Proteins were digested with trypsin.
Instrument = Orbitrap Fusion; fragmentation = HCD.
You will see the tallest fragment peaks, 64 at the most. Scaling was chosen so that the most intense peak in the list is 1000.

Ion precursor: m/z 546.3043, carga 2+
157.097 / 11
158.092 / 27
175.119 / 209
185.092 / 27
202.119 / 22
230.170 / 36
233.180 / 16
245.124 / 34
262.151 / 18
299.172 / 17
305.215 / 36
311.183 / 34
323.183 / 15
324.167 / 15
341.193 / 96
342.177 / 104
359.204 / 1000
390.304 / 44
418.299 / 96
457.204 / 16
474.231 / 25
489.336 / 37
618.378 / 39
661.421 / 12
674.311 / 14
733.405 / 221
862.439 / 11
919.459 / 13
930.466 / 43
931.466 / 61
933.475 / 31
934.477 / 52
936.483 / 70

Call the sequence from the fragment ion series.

The 2+ precursor ion, m/z 546.3043, has neutral mass 1090.594 Da.

Reading from the C-terminal end, the y series starts at water plus a proton (19.018):
y1 175.119: +156.101 = R
y2 262.151: +87.032 = S
y3 359.204: +97.053 = P
y4 474.231: +115.027 = D
y6 674.311: +200.080 = a gap (could be A + E, in either order)
Whole peptide (MH+) minus the last y ion: 417.29 = L/I with the terminal +304.21

Series: b; read from: N-terminus; start: a proton (1.007):
b1 418.299: +417.292 = L/I with the terminal +304.21
b2 489.336: +71.037 = A
b3 618.378: +129.042 = E
b4 733.405: +115.027 = D
Delta (MH+ - H2O - last b): 340.19 = an open gap

The peptide in the match is [TMTpro]-IAEDPSR, at 1090.594 Da by calculation. These steps cannot tell L from I.

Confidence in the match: high, 99%
Peak annotations: 175.119 is y1 | 262.151 is y2 | 359.204 is y3 | 474.231 is y4 | 674.311 is y6 | 418.299 is b1 | 489.336 is b2 | 618.378 is b3 | 733.405 is b4 | 158.092 is y1-NH3 | 245.124 is y2-NH3 | 341.193 is y3-H2O | 342.177 is y3-NH3 | 457.204 is y4-NH3 | 390.304 is a1 | 157.097 is internal PS-CO | 185.092 is internal PS | 305.215 is cleaved tag